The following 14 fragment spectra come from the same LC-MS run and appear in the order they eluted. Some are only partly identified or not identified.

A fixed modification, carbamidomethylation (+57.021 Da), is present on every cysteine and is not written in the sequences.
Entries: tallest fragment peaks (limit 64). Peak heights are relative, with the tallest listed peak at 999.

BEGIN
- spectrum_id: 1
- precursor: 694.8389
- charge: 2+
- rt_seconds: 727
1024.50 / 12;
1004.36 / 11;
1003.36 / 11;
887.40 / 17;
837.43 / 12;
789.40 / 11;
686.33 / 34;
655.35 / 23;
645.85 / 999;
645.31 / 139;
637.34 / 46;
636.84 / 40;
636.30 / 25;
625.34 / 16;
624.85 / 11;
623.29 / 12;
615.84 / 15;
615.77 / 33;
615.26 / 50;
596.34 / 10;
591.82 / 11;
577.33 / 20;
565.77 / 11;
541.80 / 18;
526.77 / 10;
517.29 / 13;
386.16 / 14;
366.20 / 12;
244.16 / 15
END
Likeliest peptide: HAGVQTSRPIS[+79.9663]R (80%) or HAGVQTS[+79.9663]RPISR (5%)
Protein's organism: Homo sapiens
Precursor neutral mass: 1387.663 Da
Matched peaks (best match):
1024.50  y8
837.43  b8
541.80  y10-H3PO4 2+
577.33  y11-H3PO4 2+
645.85  precursor-H3PO4 2+
686.33  precursor-NH3 2+

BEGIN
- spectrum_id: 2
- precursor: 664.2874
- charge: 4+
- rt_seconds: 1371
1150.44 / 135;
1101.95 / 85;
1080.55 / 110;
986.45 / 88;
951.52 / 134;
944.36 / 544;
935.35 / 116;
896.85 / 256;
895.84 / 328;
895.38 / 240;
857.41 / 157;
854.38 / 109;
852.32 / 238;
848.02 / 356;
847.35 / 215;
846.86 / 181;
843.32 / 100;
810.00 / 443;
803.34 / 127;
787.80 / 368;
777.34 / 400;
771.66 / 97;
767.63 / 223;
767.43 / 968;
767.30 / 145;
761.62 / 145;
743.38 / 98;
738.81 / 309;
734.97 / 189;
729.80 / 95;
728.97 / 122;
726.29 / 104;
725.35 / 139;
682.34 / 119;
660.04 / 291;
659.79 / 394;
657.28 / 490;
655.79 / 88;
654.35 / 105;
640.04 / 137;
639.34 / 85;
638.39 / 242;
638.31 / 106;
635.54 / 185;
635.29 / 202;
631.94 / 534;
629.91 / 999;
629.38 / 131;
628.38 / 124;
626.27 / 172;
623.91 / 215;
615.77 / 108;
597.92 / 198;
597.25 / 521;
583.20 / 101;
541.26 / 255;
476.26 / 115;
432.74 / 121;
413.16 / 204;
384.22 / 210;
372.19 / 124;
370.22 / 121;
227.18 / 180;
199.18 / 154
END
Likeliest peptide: LLKPGEEPSEYT[+79.9663]DEEDTKDHNK (98%)
Precursor mass error: -8.6 ppm
Explained intensity: 65%
Protein's organism: Homo sapiens
Precursor neutral mass: 2653.120 Da
Order taken from the database: P4-E6, Y11-T12, D13-E14, D16-K22
Matched peaks:
857.41  y7
986.45  y8
615.77  y10 2+
787.80  y12 2+
852.32  y13 2+
895.84  y14 2+
944.36  y15 2+
629.91  y15 3+
1150.44  y19 2+
767.30  y19 3+
810.00  y20 3+
227.18  b2
638.39  b6
767.43  b7
384.22  b7 2+
432.74  b8 2+
951.52  b9
476.26  b9 2+
1080.55  b10
725.35  y6-NH3
657.28  y11-H3PO4 2+
738.81  y12-H3PO4 2+
803.34  y13-H3PO4 2+
843.32  y13-H2O 2+
846.86  y14-H3PO4 2+
895.38  y15-H3PO4 2+
935.35  y15-H2O 2+
199.18  a2
659.79  precursor-H2O 4+
660.04  precursor-NH3 4+
413.16  PGEE internal
597.25  PGEEPS internal
767.63  y19 3+ isotope
847.35  y14-H3PO4 2+ isotope

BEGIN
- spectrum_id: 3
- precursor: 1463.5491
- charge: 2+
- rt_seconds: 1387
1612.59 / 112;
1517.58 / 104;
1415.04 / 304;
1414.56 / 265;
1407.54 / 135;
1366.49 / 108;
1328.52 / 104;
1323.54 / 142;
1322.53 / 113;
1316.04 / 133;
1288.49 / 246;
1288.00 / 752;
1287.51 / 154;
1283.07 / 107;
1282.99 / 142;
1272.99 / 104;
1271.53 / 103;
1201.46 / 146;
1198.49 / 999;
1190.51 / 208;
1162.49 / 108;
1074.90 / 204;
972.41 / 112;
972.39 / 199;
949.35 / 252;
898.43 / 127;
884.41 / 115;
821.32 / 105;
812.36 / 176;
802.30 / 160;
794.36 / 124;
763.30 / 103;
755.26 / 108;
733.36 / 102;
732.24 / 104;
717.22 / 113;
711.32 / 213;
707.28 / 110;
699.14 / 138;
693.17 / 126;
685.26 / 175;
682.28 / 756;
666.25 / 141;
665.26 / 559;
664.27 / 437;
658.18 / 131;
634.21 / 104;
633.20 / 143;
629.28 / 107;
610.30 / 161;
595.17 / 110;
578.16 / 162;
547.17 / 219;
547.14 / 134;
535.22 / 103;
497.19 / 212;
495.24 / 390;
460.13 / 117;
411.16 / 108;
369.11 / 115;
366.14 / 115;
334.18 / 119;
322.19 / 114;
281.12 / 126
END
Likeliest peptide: NAS[+79.9663]PNSEPCSSDSVSEPECTTDSSSSK (70%) or NASPNS[+79.9663]EPCSSDSVSEPECTTDSSSSK (10%)
Protein's organism: Homo sapiens
Precursor neutral mass: 2925.084 Da
Matched peaks (best match):
495.24  y5
711.32  y7
812.36  y8
972.39  y9
1198.49  y11
1414.56  y13
1287.51  y24 2+
794.36  y8-H2O
633.20  b6-H2O
682.28  b7-H3PO4
634.21  PCSSDS internal
685.26  PNSEPC internal

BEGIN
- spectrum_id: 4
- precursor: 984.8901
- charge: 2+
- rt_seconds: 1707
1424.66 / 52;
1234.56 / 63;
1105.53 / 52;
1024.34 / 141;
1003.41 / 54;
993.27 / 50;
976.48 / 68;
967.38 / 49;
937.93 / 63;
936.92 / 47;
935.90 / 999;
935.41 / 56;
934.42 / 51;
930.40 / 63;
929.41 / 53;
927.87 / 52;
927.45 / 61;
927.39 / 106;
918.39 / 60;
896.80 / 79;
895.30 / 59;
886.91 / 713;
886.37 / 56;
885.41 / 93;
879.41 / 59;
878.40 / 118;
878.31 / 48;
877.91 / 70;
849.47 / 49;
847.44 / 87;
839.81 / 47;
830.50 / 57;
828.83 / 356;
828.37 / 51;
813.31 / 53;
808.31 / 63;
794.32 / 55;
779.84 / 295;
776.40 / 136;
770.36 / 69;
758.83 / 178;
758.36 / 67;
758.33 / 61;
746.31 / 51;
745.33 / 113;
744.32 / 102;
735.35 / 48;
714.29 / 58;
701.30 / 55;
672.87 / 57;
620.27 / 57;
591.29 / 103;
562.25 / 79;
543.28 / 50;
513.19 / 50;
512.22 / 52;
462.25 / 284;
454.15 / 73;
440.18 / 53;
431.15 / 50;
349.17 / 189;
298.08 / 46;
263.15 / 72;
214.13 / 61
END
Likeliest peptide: TIAS[+79.9663]DS[+79.9663]EEEAGKELSDK (55%) or T[+79.9663]IAS[+79.9663]DSEEEAGKELSDK (25%) or T[+79.9663]IASDS[+79.9663]EEEAGKELSDK (20%)
Protein's organism: Homo sapiens
Precursor neutral mass: 1967.766 Da
Matched peaks (best match):
349.17  y3
462.25  y4
591.29  y5
776.40  y7
847.44  y8
976.48  y9
1105.53  y10
1234.56  y11
993.27  b8
828.83  y15-H3PO4 2+
895.30  b8-H3PO4
1024.34  b9-H3PO4
935.90  precursor-H3PO4 2+

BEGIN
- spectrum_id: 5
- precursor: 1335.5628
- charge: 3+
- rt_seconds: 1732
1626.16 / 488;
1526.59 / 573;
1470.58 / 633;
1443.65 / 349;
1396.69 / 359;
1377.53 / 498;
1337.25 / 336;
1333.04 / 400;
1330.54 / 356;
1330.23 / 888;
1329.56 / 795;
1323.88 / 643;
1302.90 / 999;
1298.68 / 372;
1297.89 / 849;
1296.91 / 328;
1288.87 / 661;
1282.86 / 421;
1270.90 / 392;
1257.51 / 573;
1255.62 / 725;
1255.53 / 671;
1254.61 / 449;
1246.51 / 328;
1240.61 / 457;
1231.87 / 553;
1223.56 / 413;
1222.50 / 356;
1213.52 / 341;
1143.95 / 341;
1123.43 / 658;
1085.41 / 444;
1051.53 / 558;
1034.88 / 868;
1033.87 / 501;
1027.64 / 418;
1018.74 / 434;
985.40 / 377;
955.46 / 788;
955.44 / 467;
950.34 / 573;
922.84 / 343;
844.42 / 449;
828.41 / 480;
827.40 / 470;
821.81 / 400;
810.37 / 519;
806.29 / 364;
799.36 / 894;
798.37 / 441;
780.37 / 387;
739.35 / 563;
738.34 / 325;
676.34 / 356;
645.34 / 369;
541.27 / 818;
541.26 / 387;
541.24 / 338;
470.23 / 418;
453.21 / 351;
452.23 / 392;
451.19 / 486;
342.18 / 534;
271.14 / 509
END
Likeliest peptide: AAAGAQASQAQLGEAAGPASETPAGTES[+79.9663]PHSSAS[+79.9663]PCQEHK (45%) or AAAGAQASQAQLGEAAGPASETPAGTES[+79.9663]PHSS[+79.9663]ASPCQEHK (10%) or AAAGAQASQAQLGEAAGPASETPAGTES[+79.9663]PHS[+79.9663]SASPCQEHK (10%) or AAAGAQASQAQLGEAAGPASETPAGTESPHS[+79.9663]SAS[+79.9663]PCQEHK (5%)
Precursor neutral mass: 4003.667 Da
Matched peaks (best match):
798.37  y6
1123.43  y9
806.29  y13 2+
1033.87  y18 2+
271.14  b4
342.18  b5
470.23  b6
541.27  b7
827.40  b10
955.46  b11
1254.61  b14
1396.69  b16
821.81  y14-H3PO4 2+
452.23  b6-H2O
453.21  b6-NH3
738.34  b9-H2O
739.35  b9-NH3
810.37  b10-NH3
1051.53  b12-NH3
1302.90  precursor-H3PO4 3+
1329.56  precursor-H2O 3+
828.41  b10 isotope

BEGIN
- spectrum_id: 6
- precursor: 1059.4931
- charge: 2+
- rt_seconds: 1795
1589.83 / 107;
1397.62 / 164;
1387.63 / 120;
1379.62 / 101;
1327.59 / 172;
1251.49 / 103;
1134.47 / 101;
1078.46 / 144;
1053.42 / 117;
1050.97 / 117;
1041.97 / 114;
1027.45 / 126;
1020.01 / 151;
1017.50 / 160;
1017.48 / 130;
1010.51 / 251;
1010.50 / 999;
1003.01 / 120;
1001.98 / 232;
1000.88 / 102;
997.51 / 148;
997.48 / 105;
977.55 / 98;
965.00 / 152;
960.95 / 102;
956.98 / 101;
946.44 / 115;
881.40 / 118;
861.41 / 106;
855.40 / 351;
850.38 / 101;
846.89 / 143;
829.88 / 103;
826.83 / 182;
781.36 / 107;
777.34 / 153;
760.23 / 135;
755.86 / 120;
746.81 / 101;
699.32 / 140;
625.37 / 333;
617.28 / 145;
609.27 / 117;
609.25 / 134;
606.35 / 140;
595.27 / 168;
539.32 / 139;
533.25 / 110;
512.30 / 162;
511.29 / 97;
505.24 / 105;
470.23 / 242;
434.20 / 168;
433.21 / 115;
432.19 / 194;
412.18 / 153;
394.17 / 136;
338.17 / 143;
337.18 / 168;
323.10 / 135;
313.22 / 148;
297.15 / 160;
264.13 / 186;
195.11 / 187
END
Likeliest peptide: KLS[+79.9663]AELAGNHNQELTPCR (60%)
Precursor neutral mass: 2116.972 Da
Matched peaks:
533.25  y4
1017.48  y8
855.40  y15 2+
609.27  b5
1379.62  y12-NH3
846.89  y15-NH3 2+
511.29  b5-H3PO4
946.44  b9-H2O
1010.51  precursor-H3PO4 2+
1050.97  precursor-NH3 2+

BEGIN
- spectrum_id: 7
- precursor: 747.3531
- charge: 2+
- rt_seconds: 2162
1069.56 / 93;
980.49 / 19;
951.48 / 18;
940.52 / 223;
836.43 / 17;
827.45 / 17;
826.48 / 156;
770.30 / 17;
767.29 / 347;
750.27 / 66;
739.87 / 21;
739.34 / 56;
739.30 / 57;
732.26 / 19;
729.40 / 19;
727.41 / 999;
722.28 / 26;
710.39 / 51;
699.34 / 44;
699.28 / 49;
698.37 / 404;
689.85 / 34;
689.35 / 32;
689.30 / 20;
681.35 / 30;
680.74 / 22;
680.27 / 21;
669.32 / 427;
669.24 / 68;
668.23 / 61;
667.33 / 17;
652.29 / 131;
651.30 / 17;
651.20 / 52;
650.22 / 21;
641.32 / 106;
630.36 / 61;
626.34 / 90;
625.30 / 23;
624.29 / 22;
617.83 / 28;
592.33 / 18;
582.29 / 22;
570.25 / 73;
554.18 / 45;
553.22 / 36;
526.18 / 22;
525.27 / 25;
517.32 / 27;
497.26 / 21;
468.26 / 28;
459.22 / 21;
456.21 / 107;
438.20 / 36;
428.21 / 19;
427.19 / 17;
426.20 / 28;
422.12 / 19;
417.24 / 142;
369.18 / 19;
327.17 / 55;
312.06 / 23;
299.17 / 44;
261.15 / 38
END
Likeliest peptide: SGS[+79.9663]LENVPNVGVNK (90%) or S[+79.9663]GSLENVPNVGVNK (5%)
Precursor mass error: -0.4 ppm
Explained intensity: 74%
Protein's organism: Homo sapiens
Precursor neutral mass: 1492.692 Da
Order taken from the database: S1-S3, N9-V10, G11-V12, N13-K14
Matched peaks (best match):
261.15  y2
417.24  y4
630.36  y6
727.41  y7
826.48  y8
940.52  y9
1069.56  y10
312.06  b3
554.18  b5
668.23  b6
767.29  b7
710.39  y7-NH3
626.34  y12-H3PO4 2+
327.17  b4-H3PO4
456.21  b5-H3PO4
570.25  b6-H3PO4
650.22  b6-H2O
651.20  b6-NH3
669.32  b7-H3PO4
750.27  b7-NH3
739.30  a7
698.37  precursor-H3PO4 2+

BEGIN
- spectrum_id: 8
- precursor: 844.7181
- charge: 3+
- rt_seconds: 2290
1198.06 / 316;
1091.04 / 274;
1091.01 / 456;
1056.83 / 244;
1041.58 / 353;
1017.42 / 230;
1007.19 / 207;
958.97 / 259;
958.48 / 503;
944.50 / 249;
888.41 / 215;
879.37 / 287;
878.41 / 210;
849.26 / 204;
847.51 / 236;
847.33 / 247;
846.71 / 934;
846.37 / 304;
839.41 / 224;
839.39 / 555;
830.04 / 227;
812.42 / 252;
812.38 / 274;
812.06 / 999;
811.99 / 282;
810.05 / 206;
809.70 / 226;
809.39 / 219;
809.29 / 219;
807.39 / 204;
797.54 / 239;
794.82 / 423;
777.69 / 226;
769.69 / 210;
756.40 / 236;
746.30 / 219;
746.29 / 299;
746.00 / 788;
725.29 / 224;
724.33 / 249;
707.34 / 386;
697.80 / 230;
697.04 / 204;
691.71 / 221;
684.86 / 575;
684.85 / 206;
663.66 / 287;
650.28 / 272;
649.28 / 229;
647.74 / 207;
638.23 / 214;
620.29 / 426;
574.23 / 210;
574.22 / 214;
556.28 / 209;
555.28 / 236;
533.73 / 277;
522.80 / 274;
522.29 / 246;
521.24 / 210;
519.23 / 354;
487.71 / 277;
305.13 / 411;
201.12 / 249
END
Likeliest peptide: HSQPS[+79.9663]PEPHSPTEPPAWGSSIVK (30%) or HS[+79.9663]QPSPEPHSPTEPPAWGSSIVK (30%)
Precursor neutral mass: 2531.132 Da
Matched peaks (best match):
1041.58  y10
684.86  y13 2+
958.48  y18 2+
1198.06  y22 2+
746.30  b13 2+
794.82  b14 2+
519.23  b5-H3PO4
574.22  b10-NH3 2+
812.06  precursor-H3PO4 3+

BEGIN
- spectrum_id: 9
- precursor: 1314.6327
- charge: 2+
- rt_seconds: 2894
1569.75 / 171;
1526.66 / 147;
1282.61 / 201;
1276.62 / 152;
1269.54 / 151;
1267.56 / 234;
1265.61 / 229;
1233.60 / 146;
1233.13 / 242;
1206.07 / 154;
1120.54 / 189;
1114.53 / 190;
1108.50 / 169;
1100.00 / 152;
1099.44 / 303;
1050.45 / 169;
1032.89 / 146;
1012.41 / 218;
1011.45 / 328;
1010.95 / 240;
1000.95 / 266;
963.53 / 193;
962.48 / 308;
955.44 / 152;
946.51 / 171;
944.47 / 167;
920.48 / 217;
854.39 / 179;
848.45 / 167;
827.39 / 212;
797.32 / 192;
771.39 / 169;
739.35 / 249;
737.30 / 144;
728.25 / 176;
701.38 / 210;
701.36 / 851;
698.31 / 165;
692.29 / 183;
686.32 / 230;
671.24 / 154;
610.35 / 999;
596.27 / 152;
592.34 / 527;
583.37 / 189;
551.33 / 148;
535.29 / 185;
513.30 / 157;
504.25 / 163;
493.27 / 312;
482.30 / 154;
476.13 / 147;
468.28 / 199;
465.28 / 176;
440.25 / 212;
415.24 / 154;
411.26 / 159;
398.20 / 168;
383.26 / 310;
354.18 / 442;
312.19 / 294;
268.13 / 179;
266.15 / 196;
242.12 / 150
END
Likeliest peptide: GAAPTLVPQQPEQVLSSGS[+79.9663]PAASEAR (85%)
Precursor mass error: -3.2 ppm
Explained intensity: 34%
Protein's organism: Homo sapiens
Precursor neutral mass: 2627.251 Da
Order taken from the database: G1-T5, L6-V7, P8-Q10, P11-L15, S17-S19, P20-R26
Matched peaks:
701.36  y7
1012.41  y10
1099.44  y11
398.20  b5
610.35  b7
963.53  b10
827.39  y9-H3PO4
1000.95  y19-H2O 2+
1206.07  y23-H2O 2+
493.27  b6-H2O
592.34  b7-H2O
946.51  b10-NH3
354.18  PQQ internal
411.26  PTLV internal

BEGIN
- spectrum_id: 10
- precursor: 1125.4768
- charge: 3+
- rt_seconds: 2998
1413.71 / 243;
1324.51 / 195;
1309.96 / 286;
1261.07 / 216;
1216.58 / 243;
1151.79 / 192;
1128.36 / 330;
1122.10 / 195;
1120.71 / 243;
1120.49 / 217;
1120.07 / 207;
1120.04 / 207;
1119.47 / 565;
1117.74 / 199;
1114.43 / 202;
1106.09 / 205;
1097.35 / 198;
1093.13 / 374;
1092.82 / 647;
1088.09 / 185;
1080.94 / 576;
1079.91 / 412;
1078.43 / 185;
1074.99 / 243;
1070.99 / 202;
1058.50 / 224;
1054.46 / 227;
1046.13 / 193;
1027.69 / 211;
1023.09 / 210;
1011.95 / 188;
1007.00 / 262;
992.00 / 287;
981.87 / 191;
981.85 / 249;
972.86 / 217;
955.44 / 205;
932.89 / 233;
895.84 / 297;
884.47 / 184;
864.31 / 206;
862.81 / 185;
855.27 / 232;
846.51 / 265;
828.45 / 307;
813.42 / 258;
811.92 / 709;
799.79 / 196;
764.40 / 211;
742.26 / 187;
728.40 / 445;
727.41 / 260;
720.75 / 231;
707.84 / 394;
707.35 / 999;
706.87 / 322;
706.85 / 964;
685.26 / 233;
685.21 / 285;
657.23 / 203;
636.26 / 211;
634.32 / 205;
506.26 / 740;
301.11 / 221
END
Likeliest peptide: VDGETAS[+79.9663]DSESRAES[+79.9663]APLPVSADDTPEVLNR (10%) or VDGETAS[+79.9663]DSES[+79.9663]RAESAPLPVSADDTPEVLNR (10%) or VDGET[+79.9663]ASDSESRAES[+79.9663]APLPVSADDTPEVLNR (5%) or VDGETAS[+79.9663]DS[+79.9663]ESRAESAPLPVSADDTPEVLNR (5%)
Precursor neutral mass: 3373.409 Da
Matched peaks (best match):
727.41  y6
828.45  y7
1058.50  y9
1216.58  y11
706.85  y13 2+
811.92  y15 2+
855.27  b8
981.87  b18 2+
1324.51  b25 2+
932.89  b18-H3PO4 2+
972.86  b18-H2O 2+
1114.43  b21-H2O 2+
1092.82  precursor-H3PO4 3+
1119.47  precursor-H2O 3+
707.35  y13 2+ isotope

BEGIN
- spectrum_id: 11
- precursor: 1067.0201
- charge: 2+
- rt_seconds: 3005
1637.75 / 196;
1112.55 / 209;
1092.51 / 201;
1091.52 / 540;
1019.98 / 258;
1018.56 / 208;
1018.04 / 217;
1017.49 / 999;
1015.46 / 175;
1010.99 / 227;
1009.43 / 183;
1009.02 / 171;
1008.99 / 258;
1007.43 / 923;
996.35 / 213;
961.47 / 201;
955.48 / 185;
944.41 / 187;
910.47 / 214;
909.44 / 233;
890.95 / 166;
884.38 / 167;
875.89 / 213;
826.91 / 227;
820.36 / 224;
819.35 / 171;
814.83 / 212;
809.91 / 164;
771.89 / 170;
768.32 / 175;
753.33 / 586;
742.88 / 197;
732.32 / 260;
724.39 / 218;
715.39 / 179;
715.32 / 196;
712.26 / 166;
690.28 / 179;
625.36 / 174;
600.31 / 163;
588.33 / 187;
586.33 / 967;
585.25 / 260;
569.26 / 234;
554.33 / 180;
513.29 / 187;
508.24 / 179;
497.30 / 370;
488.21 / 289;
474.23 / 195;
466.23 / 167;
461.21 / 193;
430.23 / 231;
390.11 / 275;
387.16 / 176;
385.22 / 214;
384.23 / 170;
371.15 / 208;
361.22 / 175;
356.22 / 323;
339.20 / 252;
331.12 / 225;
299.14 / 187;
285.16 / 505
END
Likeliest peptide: GLNVIGASDQSPLQS[+79.9663]PSNLR (90%)
Precursor mass error: -0.3 ppm
Explained intensity: 28%
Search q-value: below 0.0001
Protein's organism: Homo sapiens
Precursor neutral mass: 2132.026 Da
Order taken from the database: G1-N3, V4-I5, A7-Q10, P12-Q14, P16-R20
Matched peaks:
586.33  y5
753.33  y6
1091.52  y9
285.16  b3
497.30  b5
554.33  b6
955.48  b10
384.23  y3-H2O
385.22  y3-NH3
1018.04  precursor-H3PO4 2+
299.14  PSN internal
339.20  PLQ internal
690.28  PLQS[+79.9663]PS internal

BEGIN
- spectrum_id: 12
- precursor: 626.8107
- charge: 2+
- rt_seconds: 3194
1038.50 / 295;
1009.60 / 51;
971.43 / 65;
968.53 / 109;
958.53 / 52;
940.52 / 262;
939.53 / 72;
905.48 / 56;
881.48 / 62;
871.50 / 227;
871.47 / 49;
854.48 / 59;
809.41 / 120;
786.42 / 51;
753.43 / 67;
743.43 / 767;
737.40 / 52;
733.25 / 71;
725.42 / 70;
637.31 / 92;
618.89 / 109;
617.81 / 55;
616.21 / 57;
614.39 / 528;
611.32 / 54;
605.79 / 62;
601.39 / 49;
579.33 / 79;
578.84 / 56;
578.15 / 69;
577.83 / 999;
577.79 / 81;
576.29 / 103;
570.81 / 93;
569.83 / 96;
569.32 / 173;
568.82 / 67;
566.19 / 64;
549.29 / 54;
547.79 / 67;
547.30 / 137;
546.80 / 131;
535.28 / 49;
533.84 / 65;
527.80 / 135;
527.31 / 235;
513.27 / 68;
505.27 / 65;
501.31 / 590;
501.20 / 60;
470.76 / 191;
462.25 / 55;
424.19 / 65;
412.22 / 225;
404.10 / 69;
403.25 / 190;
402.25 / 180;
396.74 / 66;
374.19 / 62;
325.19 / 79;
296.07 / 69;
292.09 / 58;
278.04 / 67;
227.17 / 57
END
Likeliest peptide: TLS[+79.9663]QELVNLR (99%)
Precursor mass error: -12.4 ppm
Explained intensity: 55%
Protein's organism: Homo sapiens
Precursor neutral mass: 1251.607 Da
Order taken from the database: T1-L2, N8-R10
Matched peaks:
402.25  y3
501.31  y4
614.39  y5
743.43  y6
871.50  y7
1038.50  y8
725.42  y6-H2O
854.48  y7-NH3
940.52  y8-H3PO4
470.76  y8-H3PO4 2+
527.31  y9-H3PO4 2+
412.22  b4-H3PO4
577.83  precursor-H3PO4 2+
617.81  precursor-H2O 2+

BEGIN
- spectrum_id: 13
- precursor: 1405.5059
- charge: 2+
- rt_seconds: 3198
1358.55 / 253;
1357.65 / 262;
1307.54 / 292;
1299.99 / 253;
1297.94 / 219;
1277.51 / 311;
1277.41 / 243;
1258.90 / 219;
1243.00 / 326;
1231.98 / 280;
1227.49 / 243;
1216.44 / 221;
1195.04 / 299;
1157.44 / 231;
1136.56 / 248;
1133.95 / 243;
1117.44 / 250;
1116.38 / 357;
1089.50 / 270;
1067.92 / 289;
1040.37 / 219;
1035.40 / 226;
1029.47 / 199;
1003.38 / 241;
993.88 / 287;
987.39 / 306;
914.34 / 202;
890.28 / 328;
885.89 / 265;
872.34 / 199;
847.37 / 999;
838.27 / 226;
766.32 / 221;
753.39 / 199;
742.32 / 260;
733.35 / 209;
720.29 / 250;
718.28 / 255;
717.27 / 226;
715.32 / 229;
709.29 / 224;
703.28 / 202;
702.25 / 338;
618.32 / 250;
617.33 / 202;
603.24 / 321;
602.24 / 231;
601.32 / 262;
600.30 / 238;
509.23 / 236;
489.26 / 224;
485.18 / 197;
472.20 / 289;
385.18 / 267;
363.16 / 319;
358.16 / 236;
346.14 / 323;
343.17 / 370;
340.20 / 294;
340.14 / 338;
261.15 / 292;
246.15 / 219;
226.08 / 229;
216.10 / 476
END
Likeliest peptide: NTFTDWS[+79.9663]DNDS[+79.9663]DYEIDDQDLNK (45%) or NTFTDWSDNDS[+79.9663]DY[+79.9663]EIDDQDLNK (20%) or NTFTDWS[+79.9663]DNDSDY[+79.9663]EIDDQDLNK (10%) or NTFT[+79.9663]DWSDNDS[+79.9663]DYEIDDQDLNK (5%)
Protein's organism: Homo sapiens
Precursor neutral mass: 2808.997 Da
Matched peaks (best match):
261.15  y2
489.26  y4
617.33  y5
847.37  y7
1089.50  y9
1116.38  y17 2+
1297.94  y20 2+
216.10  b2
363.16  b3
600.30  y5-NH3
715.32  y6-NH3
346.14  b3-NH3
472.20  IDDQ internal

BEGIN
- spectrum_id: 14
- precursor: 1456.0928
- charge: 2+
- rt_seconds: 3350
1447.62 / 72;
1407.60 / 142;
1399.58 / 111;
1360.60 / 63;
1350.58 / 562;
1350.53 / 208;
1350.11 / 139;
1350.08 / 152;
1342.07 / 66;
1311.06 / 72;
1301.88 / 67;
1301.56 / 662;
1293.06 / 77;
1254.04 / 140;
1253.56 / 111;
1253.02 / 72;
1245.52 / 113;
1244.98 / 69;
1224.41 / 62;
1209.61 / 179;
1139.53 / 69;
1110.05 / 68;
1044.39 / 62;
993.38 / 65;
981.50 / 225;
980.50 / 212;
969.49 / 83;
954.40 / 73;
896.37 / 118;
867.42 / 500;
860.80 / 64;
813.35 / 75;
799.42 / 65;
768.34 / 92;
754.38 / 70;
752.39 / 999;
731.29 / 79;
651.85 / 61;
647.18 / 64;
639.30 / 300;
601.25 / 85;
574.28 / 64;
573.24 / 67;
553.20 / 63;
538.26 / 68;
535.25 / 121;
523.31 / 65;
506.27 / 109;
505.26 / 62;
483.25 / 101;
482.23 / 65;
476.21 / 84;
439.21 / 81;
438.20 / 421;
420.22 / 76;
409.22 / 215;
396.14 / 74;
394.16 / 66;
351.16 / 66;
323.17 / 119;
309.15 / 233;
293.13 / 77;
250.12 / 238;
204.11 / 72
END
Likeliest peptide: NPPPQDYESDDDS[+79.9663]YEVLDLTEYAR (65%) or NPPPQDYES[+79.9663]DDDSYEVLDLTEYAR (25%)
Protein's organism: Homo sapiens
Precursor neutral mass: 2910.171 Da
Matched peaks (best match):
409.22  y3
538.26  y4
639.30  y5
752.39  y6
867.42  y7
980.50  y8
1350.53  y22 2+
309.15  b3
1244.98  y20-NH3 2+
1253.02  y21-H3PO4 2+
1301.56  y22-H3PO4 2+
1350.08  y23-H3PO4 2+
394.16  TEY internal
420.22  PPPQ internal
438.20  PPQD internal
505.26  YEVL internal
535.25  PPPQD internal
981.50  y8 isotope

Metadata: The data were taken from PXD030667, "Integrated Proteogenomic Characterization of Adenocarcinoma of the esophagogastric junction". The specimen is from Homo sapiens. Tissue ground in liquid nitrogen, Triton X-100 lysis, TCA precipitation, trypsin digestion; IMAC phosphopeptide enrichment for phosphoproteome; nanoElute nanoLC on 25 cm C18 column, timsTOF Pro in PASEF mode. Enzyme used for proteolysis: trypsin.